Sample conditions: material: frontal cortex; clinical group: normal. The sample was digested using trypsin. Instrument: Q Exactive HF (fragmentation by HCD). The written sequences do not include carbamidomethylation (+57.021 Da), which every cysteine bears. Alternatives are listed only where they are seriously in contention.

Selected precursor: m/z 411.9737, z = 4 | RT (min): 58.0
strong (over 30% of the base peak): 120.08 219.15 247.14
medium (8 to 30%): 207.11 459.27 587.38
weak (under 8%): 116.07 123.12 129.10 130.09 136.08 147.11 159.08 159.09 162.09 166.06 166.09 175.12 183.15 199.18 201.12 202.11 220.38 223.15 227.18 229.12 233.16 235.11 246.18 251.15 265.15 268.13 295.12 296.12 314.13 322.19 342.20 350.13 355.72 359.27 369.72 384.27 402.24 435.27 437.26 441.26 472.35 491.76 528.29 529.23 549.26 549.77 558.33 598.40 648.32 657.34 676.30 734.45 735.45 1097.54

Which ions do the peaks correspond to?
175.12  y1 +R
322.19  y2 +F
435.27  y3 +I
528.29  b4
369.72  b6++ +PI
491.76  b8++ +ED
1097.54  b9 +D
549.26  b9++
342.20  int. DLI
120.08  immonium F

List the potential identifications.
RKENPIEDDLIFR
Certainty: firm
Further peaks fit a co-eluting peptide: SFDLLVK (2+), giving y1 147.11, b2 235.11, y2 246.18, b3 350.13, y3 359.27, y4 472.35, y5 587.38